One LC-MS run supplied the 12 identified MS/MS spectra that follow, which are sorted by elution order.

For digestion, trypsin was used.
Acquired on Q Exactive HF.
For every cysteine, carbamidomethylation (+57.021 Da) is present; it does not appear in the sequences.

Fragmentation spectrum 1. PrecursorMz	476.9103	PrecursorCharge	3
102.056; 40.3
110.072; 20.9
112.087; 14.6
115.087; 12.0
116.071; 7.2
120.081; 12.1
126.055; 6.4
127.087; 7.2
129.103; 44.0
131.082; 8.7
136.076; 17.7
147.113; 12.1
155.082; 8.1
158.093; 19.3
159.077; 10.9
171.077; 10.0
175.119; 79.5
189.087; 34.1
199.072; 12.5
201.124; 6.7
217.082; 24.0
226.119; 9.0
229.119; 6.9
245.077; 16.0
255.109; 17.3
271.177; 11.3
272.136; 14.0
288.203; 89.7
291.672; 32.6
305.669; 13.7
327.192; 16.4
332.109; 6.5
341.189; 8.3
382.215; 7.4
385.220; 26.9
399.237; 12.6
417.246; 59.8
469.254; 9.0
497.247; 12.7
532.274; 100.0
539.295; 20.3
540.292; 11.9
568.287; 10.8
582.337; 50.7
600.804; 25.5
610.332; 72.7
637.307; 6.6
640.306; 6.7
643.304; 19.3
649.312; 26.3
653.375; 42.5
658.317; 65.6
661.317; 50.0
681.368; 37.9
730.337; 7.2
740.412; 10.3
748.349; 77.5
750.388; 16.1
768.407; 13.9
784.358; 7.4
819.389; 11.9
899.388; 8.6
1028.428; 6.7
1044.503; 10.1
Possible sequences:
* IDRPGAASEDELR, probability 99%
Fragment assignments: 102.056 is E immonium, 112.087 is R-NH3 immonium, 127.087 is int PG-CO, 131.082 is int AS-CO, 155.082 is int PG, 158.093 is y1-NH3, 159.077 is int AS, 175.119 is y1, 189.087 is int SE-CO, 199.072 is int SE-H2O, 201.124 is a2, 217.082 is int SE, 226.119 is int PGA, 229.119 is b2, 245.077 is int ED, 271.177 is y2-NH3, 272.136 is int DR, 288.203 is y2, 305.669 is b6(2+), 332.109 is int SED, 341.189 is b7(2+), 385.220 is b3, 399.237 is y3-H2O, 417.246 is y3, 532.274 is y4, 539.295 is b5, 582.337 is a6, 600.804 is y11(2+), 610.332 is b6, 643.304 is y5-H2O, 649.312 is y12-H2O(2+), 653.375 is a7, 658.317 is y12(2+), 661.317 is y5, 681.368 is b7, 730.337 is y6-H2O, 740.412 is a8, 748.349 is y6, 750.388 is b8-H2O, 768.407 is b8, 819.389 is y7, 1044.503 is y10

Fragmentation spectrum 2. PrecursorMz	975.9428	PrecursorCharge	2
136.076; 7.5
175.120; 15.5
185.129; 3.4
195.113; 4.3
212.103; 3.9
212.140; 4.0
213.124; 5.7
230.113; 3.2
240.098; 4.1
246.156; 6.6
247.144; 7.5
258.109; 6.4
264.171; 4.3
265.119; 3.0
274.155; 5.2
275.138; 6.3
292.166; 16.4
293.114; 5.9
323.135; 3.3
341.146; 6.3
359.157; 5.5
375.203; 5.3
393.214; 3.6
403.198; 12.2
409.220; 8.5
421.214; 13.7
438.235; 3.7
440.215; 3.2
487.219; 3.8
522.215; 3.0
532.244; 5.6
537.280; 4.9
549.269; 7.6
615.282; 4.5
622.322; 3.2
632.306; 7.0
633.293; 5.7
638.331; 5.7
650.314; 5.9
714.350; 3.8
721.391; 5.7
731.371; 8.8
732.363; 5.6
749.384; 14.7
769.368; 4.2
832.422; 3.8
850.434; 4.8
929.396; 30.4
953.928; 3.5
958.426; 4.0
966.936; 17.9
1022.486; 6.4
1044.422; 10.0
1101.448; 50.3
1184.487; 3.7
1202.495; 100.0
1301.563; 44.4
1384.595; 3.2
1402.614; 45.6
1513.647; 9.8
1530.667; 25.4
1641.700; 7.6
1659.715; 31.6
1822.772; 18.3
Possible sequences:
* KYEQTVTGDCMTQYAR, probability 99%
Fragment assignments: 136.076 is Y immonium, 175.120 is y1, 212.103 is int QT-H2O, 230.113 is int QT, 240.098 is int EQ-H2O, 246.156 is y2, 258.109 is int EQ, 264.171 is a2, 265.119 is int YE-CO, 274.155 is b2-H2O, 275.138 is b2-NH3, 292.166 is b2, 293.114 is int YE, 341.146 is int EQT-H2O, 359.157 is int EQT, 393.214 is a3, 403.198 is b3-H2O, 409.220 is y3, 421.214 is b3, 532.244 is b4-NH3, 537.280 is y4, 549.269 is b4, 622.322 is a5, 632.306 is b5-H2O, 633.293 is b5-NH3, 638.331 is y5, 650.314 is b5, 721.391 is a6, 731.371 is b6-H2O, 732.363 is b6-NH3, 749.384 is b6, 769.368 is y6, 832.422 is b7-H2O, 850.434 is b7, 929.396 is y7, 966.936 is precursor-H2O(2+), 1022.486 is b9, 1044.422 is y8, 1101.448 is y9, 1184.487 is y10-H2O, 1202.495 is y10, 1301.563 is y11, 1384.595 is y12-H2O, 1402.614 is y12, 1513.647 is y13-NH3, 1530.667 is y13, 1641.700 is y14-H2O, 1659.715 is y14, 1822.772 is y15

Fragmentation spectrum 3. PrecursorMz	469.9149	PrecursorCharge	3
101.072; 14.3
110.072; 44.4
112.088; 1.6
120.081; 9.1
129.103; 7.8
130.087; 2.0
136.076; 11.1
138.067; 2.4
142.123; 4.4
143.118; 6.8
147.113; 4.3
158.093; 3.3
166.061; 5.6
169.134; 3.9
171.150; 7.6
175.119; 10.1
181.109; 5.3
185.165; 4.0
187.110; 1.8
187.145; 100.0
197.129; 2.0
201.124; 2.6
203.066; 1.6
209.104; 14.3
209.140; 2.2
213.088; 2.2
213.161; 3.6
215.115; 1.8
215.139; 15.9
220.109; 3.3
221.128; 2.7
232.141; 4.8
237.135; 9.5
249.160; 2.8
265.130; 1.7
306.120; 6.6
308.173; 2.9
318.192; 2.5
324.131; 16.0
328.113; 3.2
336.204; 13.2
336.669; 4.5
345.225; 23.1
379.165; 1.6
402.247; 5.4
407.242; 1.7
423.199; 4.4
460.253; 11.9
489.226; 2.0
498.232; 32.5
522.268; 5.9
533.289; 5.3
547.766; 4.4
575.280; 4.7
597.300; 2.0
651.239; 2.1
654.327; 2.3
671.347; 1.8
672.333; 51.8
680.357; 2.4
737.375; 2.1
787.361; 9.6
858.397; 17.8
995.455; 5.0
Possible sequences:
* TLVVHADPDDLGR, probability 99%
Fragment assignments: 110.072 is H immonium, 112.088 is R-NH3 immonium, 158.093 is y1-NH3, 175.119 is y1, 181.109 is int HA-CO, 185.165 is int LV-CO, 187.145 is a2, 197.129 is b2-H2O, 209.104 is int HA, 209.140 is int VH-CO, 213.088 is int DP, 213.161 is int LV, 215.115 is y2-NH3, 215.139 is b2, 232.141 is y2, 237.135 is int VH, 308.173 is int VHA, 324.131 is int HAD, 328.113 is int DPD, 336.204 is int VVH, 336.669 is y6(2+), 345.225 is y3, 407.242 is int VVHA, 423.199 is int VHAD, 460.253 is y4, 489.226 is y9-H2O(2+), 498.232 is y9(2+), 547.766 is y10(2+), 575.280 is y5, 597.300 is y11(2+), 654.327 is y6-H2O, 672.333 is y6, 787.361 is y7, 858.397 is y8, 995.455 is y9

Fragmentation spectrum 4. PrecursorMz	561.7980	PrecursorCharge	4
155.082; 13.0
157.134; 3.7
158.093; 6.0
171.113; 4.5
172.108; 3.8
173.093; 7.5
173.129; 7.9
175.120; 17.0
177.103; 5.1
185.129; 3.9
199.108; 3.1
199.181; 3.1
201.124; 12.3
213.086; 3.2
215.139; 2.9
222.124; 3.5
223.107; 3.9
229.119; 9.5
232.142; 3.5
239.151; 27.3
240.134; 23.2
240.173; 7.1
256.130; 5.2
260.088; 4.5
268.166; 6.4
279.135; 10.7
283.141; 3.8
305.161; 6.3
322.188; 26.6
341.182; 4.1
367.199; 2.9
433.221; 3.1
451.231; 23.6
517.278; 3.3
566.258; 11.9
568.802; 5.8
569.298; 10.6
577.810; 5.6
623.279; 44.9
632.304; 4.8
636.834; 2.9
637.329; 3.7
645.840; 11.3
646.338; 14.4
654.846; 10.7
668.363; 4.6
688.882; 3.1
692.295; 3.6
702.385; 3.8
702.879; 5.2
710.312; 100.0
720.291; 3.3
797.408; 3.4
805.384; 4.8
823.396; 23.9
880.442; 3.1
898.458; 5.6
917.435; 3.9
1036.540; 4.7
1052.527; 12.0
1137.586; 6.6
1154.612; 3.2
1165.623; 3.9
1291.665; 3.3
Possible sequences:
* QKPDKVEVETPGILSGDEFR, probability 90%
Fragment assignments: 155.082 is int PG, 158.093 is y1-NH3, 171.113 is int GI, 173.129 is int LS-CO, 175.120 is y1, 199.108 is int TP, 201.124 is int LS, 213.086 is int PD, 229.119 is int VE, 239.151 is b2-H2O, 240.134 is b2-NH3, 256.130 is int TPG, 260.088 is int SGD, 268.166 is int PGI, 305.161 is y2-NH3, 322.188 is y2, 341.182 is int KPD, 433.221 is y3-H2O, 451.231 is y3, 566.258 is y4, 568.802 is b10-H2O(2+), 569.298 is b10-NH3(2+), 577.810 is b10(2+), 623.279 is y5, 645.840 is b12-H2O(2+), 646.338 is b12-H2O(2+) iso1, 654.846 is b12(2+), 668.363 is int PDKVEV, 692.295 is y6-H2O, 702.385 is b13-H2O(2+), 702.879 is b13-NH3(2+), 710.312 is y6, 805.384 is y7-H2O, 823.396 is y7, 1036.540 is b9-NH3, 1137.586 is b10-NH3, 1154.612 is b10, 1291.665 is b12-NH3

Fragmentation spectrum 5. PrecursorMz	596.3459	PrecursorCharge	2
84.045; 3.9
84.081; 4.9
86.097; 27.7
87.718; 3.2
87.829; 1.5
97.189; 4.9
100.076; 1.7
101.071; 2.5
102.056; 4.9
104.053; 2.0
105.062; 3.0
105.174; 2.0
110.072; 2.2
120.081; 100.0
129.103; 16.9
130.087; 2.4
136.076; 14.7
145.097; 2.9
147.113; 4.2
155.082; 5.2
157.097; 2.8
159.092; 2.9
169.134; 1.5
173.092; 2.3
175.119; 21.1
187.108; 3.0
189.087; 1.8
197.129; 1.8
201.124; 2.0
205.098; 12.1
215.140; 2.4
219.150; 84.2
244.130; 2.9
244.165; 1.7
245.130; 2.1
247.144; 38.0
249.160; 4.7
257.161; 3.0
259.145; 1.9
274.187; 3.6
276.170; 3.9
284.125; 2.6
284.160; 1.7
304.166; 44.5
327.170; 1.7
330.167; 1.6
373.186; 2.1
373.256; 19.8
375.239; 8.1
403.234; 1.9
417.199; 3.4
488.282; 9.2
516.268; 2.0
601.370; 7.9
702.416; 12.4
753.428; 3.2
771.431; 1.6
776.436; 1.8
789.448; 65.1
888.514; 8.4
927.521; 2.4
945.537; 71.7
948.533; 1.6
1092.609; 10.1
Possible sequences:
* VFGVSTLDVVR, probability 99%
Fragment assignments: 86.097 is L/I immonium, 120.081 is F immonium, 129.103 is int GV-CO, 157.097 is int GV, 175.119 is y1, 187.108 is int VS, 189.087 is int ST, 197.129 is int TL-H2O, 205.098 is int FG, 215.140 is int TL, 219.150 is a2, 244.130 is int GVS, 247.144 is b2, 257.161 is y2-NH3, 274.187 is y2, 276.170 is a3, 304.166 is b3, 330.167 is int TLD, 373.256 is y3, 375.239 is a4, 403.234 is b4, 417.199 is int STLD, 488.282 is y4, 601.370 is y5, 702.416 is y6, 771.431 is y7-H2O, 789.448 is y7, 888.514 is y8, 927.521 is y9-H2O, 945.537 is y9, 1092.609 is y10

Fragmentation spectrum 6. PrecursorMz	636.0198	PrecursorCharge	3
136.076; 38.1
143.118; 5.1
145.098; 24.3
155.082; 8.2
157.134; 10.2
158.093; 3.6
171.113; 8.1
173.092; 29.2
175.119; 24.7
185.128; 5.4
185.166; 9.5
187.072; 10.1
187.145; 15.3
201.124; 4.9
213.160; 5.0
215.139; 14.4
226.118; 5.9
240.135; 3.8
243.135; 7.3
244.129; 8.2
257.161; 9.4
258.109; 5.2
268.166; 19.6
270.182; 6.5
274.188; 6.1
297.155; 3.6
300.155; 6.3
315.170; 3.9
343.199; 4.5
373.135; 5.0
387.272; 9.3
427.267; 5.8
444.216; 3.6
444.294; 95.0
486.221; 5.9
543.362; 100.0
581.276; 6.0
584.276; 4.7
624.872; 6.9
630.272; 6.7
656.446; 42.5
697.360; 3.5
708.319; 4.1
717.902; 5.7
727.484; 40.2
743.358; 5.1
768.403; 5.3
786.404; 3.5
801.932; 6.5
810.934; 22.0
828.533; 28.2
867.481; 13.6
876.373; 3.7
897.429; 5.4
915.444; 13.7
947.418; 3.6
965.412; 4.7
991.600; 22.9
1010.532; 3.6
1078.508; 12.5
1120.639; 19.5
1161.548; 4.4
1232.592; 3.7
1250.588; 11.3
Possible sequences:
* ATLGEADKEYTAIVGLVR, probability 99%
Fragment assignments: 136.076 is Y immonium, 143.118 is int LG-CO, 145.098 is a2, 155.082 is b2-H2O, 157.134 is int AI-CO, 158.093 is y1-NH3, 171.113 is int LG, 173.092 is b2, 175.119 is y1, 185.128 is int AI, 185.166 is int IV-CO, 187.072 is int GE, 187.145 is int TL-CO, 213.160 is int IV, 215.139 is int TL, 244.129 is int DK, 257.161 is y2-NH3, 258.109 is int GEA, 268.166 is b3-H2O, 270.182 is int IVG, 274.188 is y2, 300.155 is int LGE, 343.199 is b4, 373.135 is int GEAD, 387.272 is y3, 427.267 is y4-NH3, 444.294 is y4, 543.362 is y5, 581.276 is b11-H2O(2+), 624.872 is y11(2+), 656.446 is y6, 717.902 is y13(2+), 727.484 is y7, 786.404 is b8, 801.932 is y15-H2O(2+), 810.934 is y15(2+), 828.533 is y8, 867.481 is y16(2+), 897.429 is b9-H2O, 915.444 is b9, 991.600 is y9, 1078.508 is b10, 1120.639 is y10, 1161.548 is b11-H2O, 1232.592 is b12-H2O, 1250.588 is b12

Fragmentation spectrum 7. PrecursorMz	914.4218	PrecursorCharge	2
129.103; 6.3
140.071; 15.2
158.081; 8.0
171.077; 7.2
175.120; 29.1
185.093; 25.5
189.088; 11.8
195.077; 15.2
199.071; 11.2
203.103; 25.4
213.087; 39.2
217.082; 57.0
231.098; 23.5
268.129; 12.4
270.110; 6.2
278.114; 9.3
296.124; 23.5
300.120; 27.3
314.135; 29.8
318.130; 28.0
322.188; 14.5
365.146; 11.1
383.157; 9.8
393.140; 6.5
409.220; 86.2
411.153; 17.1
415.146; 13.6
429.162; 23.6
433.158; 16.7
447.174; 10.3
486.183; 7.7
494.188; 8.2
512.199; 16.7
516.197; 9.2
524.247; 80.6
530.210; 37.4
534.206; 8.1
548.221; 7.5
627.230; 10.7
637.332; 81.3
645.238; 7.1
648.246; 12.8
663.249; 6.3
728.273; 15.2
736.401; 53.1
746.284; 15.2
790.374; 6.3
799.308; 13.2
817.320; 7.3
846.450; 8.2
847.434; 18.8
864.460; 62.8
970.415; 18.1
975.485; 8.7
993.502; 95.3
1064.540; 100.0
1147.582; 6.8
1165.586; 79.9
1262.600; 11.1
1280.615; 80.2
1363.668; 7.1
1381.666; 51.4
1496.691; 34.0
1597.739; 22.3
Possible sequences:
* ETTDTDTAEQVIDSFR, probability 99%
Fragment assignments: 175.120 is y1, 189.088 is int TD-CO, 199.071 is int TD-H2O, 203.103 is a2, 213.087 is b2-H2O, 217.082 is int TD, 231.098 is b2, 300.120 is int TTD-H2O, 314.135 is b3-H2O, 318.130 is int TTD, 322.188 is y2, 409.220 is y3, 429.162 is b4-H2O, 433.158 is int TDTD, 447.174 is b4, 524.247 is y4, 530.210 is b5-H2O, 548.221 is b5, 637.332 is y5, 645.238 is b6-H2O, 663.249 is b6, 736.401 is y6, 746.284 is b7-H2O, 790.374 is y14-H2O(2+), 817.320 is b8-H2O, 846.450 is y7-H2O, 847.434 is y7-NH3, 864.460 is y7, 975.485 is y8-H2O, 993.502 is y8, 1064.540 is y9, 1147.582 is y10-H2O, 1165.586 is y10, 1262.600 is y11-H2O, 1280.615 is y11, 1381.666 is y12, 1496.691 is y13, 1597.739 is y14

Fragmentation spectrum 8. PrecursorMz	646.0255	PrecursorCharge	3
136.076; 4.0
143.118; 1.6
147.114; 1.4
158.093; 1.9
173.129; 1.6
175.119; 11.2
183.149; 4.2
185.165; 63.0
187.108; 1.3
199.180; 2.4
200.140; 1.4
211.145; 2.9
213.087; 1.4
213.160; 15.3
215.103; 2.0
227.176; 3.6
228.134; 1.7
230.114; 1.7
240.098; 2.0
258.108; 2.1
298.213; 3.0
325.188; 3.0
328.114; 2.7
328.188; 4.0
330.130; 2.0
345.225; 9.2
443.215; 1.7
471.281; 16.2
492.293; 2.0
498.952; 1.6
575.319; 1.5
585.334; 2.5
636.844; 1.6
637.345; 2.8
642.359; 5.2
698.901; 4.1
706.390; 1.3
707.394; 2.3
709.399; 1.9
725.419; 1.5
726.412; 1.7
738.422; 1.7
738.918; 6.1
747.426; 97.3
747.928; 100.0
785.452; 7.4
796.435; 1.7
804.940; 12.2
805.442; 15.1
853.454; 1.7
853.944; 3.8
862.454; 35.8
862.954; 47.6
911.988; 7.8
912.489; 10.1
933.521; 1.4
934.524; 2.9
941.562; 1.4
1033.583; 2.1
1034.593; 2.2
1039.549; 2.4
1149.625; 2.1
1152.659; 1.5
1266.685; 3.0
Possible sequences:
* LVDDPLNLDRPITEGLR, probability 99%
Fragment assignments: 158.093 is y1-NH3, 175.119 is y1, 183.149 is int PL-CO, 185.165 is a2, 187.108 is int VD-CO, 200.140 is int LN-CO, 211.145 is int PL, 213.087 is int DP, 213.160 is b2, 215.103 is int VD, 228.134 is int LN, 325.188 is int PLN, 328.114 is int DDP, 328.188 is b3, 330.130 is int VDD, 345.225 is y3, 443.215 is b4, 471.281 is y8(2+), 575.319 is y5, 585.334 is y10(2+), 642.359 is y11(2+), 698.901 is y12(2+), 709.399 is int PLNLDR, 738.422 is y13-H2O(2+), 738.918 is y13-NH3(2+), 747.426 is y13(2+), 747.928 is y13(2+) iso1, 785.452 is y7, 804.940 is y14(2+), 805.442 is y14(2+) iso1, 853.454 is y15-H2O(2+), 853.944 is y15-NH3(2+), 862.454 is y15(2+), 862.954 is y15(2+) iso1, 911.988 is y16(2+), 912.489 is y16(2+) iso1, 941.562 is y8, 1039.549 is y9-NH3, 1266.685 is y11-NH3

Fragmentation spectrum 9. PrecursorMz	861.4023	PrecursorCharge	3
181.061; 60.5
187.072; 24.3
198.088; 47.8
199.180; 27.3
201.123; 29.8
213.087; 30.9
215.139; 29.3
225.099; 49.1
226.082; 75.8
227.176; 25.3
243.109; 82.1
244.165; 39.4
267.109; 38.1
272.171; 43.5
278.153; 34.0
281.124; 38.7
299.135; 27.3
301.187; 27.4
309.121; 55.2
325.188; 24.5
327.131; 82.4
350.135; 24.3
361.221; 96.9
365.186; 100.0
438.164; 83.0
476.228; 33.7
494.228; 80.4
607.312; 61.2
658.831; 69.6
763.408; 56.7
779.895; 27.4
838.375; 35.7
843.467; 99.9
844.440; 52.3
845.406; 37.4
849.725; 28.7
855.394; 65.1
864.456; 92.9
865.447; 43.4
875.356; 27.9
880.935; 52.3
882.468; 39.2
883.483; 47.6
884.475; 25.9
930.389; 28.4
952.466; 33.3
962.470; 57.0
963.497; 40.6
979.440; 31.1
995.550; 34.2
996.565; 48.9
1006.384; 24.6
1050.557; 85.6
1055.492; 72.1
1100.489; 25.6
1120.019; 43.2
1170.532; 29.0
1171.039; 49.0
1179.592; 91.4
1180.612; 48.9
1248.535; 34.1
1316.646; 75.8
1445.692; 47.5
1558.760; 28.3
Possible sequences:
* QNTEGEYAMLEHESVTGVIESMK, probability 99%
Fragment assignments: 187.072 is int EG, 201.123 is int VT, 225.099 is b2-H2O, 226.082 is b2-NH3, 243.109 is b2, 267.109 is int EH, 278.153 is y2, 327.131 is b3-NH3, 350.135 is int GEY, 365.186 is y3, 494.228 is y4, 607.312 is y5, 658.831 is y12(2+), 763.408 is y7, 779.895 is y14(2+), 845.406 is y15(2+), 855.394 is precursor-H2O(3+), 864.456 is y8, 875.356 is b8-H2O, 880.935 is y16(2+), 930.389 is b17-NH3(2+), 962.470 is y17(2+), 979.440 is b18-H2O(2+), 1006.384 is b9-H2O, 1050.557 is y10, 1055.492 is y19(2+), 1100.489 is b20-H2O(2+), 1120.019 is y20(2+), 1170.532 is y21(2+), 1171.039 is y21(2+) iso1, 1179.592 is y11, 1248.535 is b11-H2O, 1316.646 is y12, 1445.692 is y13, 1558.760 is y14

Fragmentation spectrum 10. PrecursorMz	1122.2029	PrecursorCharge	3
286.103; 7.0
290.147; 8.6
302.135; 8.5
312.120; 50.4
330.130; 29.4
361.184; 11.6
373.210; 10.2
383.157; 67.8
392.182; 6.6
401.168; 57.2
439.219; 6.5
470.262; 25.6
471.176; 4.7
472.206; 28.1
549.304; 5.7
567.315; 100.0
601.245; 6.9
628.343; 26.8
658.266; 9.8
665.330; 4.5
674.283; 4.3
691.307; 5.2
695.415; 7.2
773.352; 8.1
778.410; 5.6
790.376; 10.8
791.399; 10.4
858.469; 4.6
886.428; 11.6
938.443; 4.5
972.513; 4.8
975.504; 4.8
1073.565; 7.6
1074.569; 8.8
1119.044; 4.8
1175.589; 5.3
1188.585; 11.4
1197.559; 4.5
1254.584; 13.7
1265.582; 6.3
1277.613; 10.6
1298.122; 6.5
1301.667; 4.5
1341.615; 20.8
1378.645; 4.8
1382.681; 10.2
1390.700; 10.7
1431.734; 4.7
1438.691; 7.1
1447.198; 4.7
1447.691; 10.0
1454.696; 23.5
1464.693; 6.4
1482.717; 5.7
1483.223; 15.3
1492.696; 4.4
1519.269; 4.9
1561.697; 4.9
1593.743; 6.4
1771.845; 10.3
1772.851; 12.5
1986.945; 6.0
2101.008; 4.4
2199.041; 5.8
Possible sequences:
* [+42.0106]-ADTAAEGIEDLHINTPEDEIDTNYKPPPEK, probability 99%
Fragment assignments: 302.135 is a3, 312.120 is b3-H2O, 330.130 is b3, 373.210 is y3, 383.157 is b4-H2O, 401.168 is b4, 470.262 is y4, 471.176 is int PEDE, 472.206 is b5, 549.304 is y5-H2O, 567.315 is y5, 601.245 is b6, 658.266 is b7, 695.415 is y6, 858.469 is y7, 886.428 is y15(2+), 972.513 is y8, 1073.565 is y9, 1074.569 is y9 iso1, 1119.044 is y19(2+), 1175.589 is y20(2+), 1188.585 is y10, 1265.582 is b12, 1301.667 is y11, 1378.645 is b13, 1382.681 is y24(2+), 1438.691 is y25-NH3(2+), 1447.198 is y25(2+), 1447.691 is y25(2+) iso1, 1464.693 is a14, 1482.717 is y26(2+), 1483.223 is y26(2+) iso1, 1492.696 is b14, 1593.743 is b15, 1771.845 is y15, 1772.851 is y15 iso1, 1986.945 is y17
Likely interfering peptide: DLYANNVLSGGTTM[+15.9949]YPGIADR, 2+, precursor 1122.54. Ions: 290.147 is y2, 361.184 is y3, 392.182 is b3, 628.343 is y6, 691.307 is b6, 790.376 is b7, 938.443 is y8, 1197.559 is y11, 1254.584 is y12, 1341.615 is y13, 1454.696 is y14

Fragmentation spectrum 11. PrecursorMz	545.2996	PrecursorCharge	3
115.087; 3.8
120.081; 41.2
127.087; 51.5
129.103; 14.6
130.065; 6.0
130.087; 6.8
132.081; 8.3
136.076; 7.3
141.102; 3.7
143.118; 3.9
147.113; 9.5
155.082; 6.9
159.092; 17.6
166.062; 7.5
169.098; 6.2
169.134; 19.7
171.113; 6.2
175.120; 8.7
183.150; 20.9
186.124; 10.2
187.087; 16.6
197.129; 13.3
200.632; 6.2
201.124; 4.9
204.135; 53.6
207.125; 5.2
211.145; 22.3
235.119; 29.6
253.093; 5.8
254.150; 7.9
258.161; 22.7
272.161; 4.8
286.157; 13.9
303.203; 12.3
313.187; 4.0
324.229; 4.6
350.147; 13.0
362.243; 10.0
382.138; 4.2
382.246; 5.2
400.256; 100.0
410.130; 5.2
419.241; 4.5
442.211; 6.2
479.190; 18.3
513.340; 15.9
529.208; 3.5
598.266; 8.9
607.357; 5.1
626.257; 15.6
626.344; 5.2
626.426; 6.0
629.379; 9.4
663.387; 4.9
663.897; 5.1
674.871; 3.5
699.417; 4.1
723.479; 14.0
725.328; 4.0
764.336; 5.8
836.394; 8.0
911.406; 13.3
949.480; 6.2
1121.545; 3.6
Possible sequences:
* VWPHDEFPLIPVGK, probability 99%
Fragment assignments: 120.081 is F immonium, 129.103 is y1-H2O, 130.087 is y1-NH3, 147.113 is y1, 159.092 is W immonium, 169.134 is int PV-CO, 183.150 is int PL-CO, 186.124 is y2-H2O, 197.129 is int PV, 200.632 is y4(2+), 204.135 is y2, 207.125 is int PH-CO, 211.145 is int PL, 235.119 is int PH, 253.093 is int HD, 254.150 is int PVG, 258.161 is a2, 286.157 is b2, 303.203 is y3, 324.229 is int PLI, 350.147 is int PHD, 362.243 is y7(2+), 382.138 is int HDE, 382.246 is y4-H2O, 400.256 is y4, 479.190 is int PHDE, 513.340 is y5, 529.208 is int HDEF, 626.257 is int PHDEF, 626.344 is y11(2+), 626.426 is y6, 674.871 is y12(2+), 723.479 is y7, 764.336 is b6, 911.406 is b7, 1121.545 is b9

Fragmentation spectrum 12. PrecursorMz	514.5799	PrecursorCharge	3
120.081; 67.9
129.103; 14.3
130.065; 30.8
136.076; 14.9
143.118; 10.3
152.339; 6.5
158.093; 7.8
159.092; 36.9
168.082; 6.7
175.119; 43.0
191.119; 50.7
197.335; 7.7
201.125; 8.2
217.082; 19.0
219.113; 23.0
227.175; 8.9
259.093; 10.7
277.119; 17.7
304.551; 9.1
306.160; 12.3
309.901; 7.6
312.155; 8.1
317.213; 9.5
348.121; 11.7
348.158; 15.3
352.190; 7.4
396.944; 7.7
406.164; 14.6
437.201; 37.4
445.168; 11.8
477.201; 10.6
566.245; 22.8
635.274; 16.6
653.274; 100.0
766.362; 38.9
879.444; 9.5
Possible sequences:
* AFEEWLLSEMMR, probability 99%
Fragment assignments: 120.081 is F immonium, 158.093 is y1-NH3, 159.092 is W immonium, 175.119 is y1, 191.119 is a2, 201.125 is int LS, 217.082 is int SE, 219.113 is b2, 227.175 is int LL, 259.093 is int EE, 277.119 is int FE, 306.160 is y2, 348.121 is int SEM, 348.158 is b3, 406.164 is int FEE, 437.201 is y3, 477.201 is b4, 566.245 is y4, 653.274 is y5, 766.362 is y6, 879.444 is y7